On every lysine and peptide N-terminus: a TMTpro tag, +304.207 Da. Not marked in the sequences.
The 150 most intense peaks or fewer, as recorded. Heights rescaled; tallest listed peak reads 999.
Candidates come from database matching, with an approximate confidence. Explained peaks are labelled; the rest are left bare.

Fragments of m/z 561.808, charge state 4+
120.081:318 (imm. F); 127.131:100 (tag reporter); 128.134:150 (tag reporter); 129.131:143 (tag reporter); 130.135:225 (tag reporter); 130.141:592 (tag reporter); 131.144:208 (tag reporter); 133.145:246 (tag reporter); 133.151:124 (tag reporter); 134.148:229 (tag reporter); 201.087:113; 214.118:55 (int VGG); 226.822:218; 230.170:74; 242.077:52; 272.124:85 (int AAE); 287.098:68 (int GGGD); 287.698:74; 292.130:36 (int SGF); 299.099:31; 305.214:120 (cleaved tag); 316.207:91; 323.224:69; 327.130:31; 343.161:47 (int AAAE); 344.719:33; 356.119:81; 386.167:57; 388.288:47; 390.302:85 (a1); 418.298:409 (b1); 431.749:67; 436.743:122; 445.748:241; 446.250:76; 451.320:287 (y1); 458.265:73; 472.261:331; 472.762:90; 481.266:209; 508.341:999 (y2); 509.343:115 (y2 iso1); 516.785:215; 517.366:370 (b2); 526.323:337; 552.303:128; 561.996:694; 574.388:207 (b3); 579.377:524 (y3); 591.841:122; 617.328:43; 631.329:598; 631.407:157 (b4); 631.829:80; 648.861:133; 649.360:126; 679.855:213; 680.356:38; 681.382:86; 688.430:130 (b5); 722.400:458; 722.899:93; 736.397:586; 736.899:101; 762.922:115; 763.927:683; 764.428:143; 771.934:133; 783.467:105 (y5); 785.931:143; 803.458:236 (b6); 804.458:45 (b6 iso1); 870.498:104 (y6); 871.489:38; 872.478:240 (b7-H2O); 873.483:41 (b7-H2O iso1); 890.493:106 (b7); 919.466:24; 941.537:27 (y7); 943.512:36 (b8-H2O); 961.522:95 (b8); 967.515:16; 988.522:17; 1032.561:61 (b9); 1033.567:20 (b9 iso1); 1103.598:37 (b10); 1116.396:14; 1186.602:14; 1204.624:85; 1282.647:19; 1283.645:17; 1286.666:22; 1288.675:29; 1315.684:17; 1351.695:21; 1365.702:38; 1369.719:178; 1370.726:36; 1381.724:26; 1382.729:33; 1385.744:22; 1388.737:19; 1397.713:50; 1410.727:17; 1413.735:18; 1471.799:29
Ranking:
1. IVGGGDSAAAAEASGFAGK: 99%
Elemental formula: C85[13C]14H160N22[15N]4O32 | Calculated monoisotopic mass: 2243.2043 Da | Matched intensity: 47% | Bond coverage: 16 of 18 | From protein: Phosphoglycerate kinase (pgk, P62410) | Protein's organism: Bdellovibrio bacteriovorus | Measured neutral mass: 2243.203 Da | Order taken from the database: A11-E12, G15-F16

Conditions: The specimen is from Bdellovibrio bacteriovorus HD100. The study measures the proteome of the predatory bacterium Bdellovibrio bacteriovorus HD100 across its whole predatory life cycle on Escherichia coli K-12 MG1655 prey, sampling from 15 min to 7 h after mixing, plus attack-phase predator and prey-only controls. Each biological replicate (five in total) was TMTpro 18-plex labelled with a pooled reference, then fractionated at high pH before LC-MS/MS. Experimental condition: strain: HD100 and K-12 MG1655; material: cell pellet; genotype: wild type; medium: Ca/HEPES buffer. Digestion of the proteins employed trypsin. Measured on Orbitrap Fusion Lumos.